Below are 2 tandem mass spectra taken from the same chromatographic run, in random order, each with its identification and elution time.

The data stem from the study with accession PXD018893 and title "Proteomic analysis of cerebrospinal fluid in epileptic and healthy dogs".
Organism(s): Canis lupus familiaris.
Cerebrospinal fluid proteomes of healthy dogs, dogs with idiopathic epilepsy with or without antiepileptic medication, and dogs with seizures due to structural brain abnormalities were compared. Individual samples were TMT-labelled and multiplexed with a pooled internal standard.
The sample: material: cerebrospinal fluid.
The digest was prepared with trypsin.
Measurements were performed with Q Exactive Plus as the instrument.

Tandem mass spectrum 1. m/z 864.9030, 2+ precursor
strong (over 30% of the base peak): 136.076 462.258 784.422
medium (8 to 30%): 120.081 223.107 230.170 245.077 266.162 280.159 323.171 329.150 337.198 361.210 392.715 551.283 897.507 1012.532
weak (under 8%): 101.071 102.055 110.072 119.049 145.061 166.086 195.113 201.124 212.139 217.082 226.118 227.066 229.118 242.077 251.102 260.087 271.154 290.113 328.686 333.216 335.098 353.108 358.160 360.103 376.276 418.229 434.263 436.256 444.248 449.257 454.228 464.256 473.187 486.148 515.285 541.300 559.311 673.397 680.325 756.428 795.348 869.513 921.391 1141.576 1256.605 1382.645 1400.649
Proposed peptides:
* [TMT6plex]-MTPPQLDEDGSYF - 0.99
Fragment ions: 101.071 imm(Q) | 102.055 imm(E) | 120.081 imm(F) | 136.076 imm(Y) | 145.061 internal GS | 166.086 y1 | 195.113 internal PP | 201.124 internal LD-CO | 217.082 internal DE-CO | 223.107 internal SY-CO | 226.118 internal PQ | 227.066 internal DE-H2O | 229.118 internal LD | 230.170 tag ion | 242.077 internal DGS-H2O | 245.077 internal DE | 251.102 internal SY | 260.087 internal DGS | 323.171 internal PPQ | 329.150 y2 | 333.216 a1 | 358.160 internal LDE | 360.103 internal DED | 361.210 b1 | 434.263 a2 | 436.256 internal PPQL | 444.248 b2-H2O | 454.228 internal PQLD | 462.258 b2 | 473.187 internal LDED | 541.300 b3-H2O | 551.283 internal PPQLD | 559.311 b3 | 680.325 internal PPQLDE | 756.428 a5 | 784.422 b5 | 869.513 a6 | 897.507 b6 | 1012.532 b7 | 1141.576 b8 | 1256.605 b9 | 1382.645 b11-H2O | 1400.649 b11
Eluted at 106.7 min

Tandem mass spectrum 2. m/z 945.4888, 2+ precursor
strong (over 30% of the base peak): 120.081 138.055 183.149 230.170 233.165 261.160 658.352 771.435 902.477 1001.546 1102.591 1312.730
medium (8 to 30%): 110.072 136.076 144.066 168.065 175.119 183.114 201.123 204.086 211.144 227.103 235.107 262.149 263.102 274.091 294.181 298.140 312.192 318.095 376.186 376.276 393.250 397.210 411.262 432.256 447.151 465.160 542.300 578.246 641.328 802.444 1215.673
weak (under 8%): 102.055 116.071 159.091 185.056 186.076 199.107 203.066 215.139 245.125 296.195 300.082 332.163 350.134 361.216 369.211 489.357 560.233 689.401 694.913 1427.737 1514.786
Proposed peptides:
* LFDSDPITVMIPEAVSR - 0.99
Fragment ions: 102.055 imm(E) | 120.081 imm(F) | 175.119 y1 | 183.114 internal TV-H2O | 183.149 internal PI-CO | 185.056 internal DS-H2O | 199.107 internal PE-CO | 201.123 internal TV | 203.066 internal DS | 211.144 internal PI | 215.139 internal IT | 227.103 internal PE | 233.165 a2 | 235.107 internal FD-CO | 245.125 y2-NH3 | 261.160 b2 | 262.149 y2 | 263.102 internal FD | 294.181 internal PIT-H2O | 298.140 internal PEA | 300.082 internal DSD-H2O | 312.192 internal PIT | 318.095 internal DSD | 332.163 internal TVM | 350.134 internal FDS | 361.216 y3 | 376.186 b3 | 397.210 internal PEAV | 411.262 internal PITV | 432.256 y4 | 465.160 internal FDSD | 542.300 internal PITVM | 560.233 b5-H2O | 578.246 b5 | 641.328 y6-NH3 | 658.352 y6 | 771.435 y7 | 902.477 y8 | 1001.546 y9 | 1102.591 y10 | 1215.673 y11 | 1312.730 y12 | 1514.786 y14
Eluted at 107.6 min